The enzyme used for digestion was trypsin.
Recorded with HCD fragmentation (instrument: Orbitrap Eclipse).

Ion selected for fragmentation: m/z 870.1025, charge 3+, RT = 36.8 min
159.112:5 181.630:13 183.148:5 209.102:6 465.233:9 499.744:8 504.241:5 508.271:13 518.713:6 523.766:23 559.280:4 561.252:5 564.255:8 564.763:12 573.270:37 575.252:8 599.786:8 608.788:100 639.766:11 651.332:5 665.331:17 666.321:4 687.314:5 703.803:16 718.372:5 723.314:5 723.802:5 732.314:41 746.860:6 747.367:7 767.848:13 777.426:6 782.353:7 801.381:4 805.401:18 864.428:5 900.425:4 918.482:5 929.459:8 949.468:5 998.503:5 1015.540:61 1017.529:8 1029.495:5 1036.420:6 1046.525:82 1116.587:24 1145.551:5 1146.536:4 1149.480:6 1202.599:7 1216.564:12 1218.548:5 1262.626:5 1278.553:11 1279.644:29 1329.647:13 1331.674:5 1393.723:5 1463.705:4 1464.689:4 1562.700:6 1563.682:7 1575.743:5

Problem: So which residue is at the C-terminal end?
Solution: That is lysine (K).

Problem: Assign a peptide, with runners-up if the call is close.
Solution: HAVLHDQQSEAIYTPLSTLNNEK (prob. 0.99)

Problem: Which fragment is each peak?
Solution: 608.788 -> b11 2+, 1015.540 -> y9, 573.270 -> b10 2+, 1279.644 -> y11, 1116.587 -> y10, 805.401 -> y7, 665.331 -> b12 2+, 508.271 -> y9 2+, 1329.647 -> b12, 1216.564 -> b11, 564.763 -> b10-NH3 2+, 465.233 -> b8 2+, 599.786 -> b11-H2O 2+, 499.744 -> b9-H2O 2+, 564.255 -> b10-H2O 2+, 929.459 -> b8, 747.367 -> b13 2+ 13C, 209.102 -> b2, 746.860 -> b13 2+, 918.482 -> y8, 504.241 -> y4, 718.372 -> y6, 1262.626 -> y11-NH3, 998.503 -> y9-NH3, 864.428 -> prec-NH3 3+, 1575.743 -> b14-H2O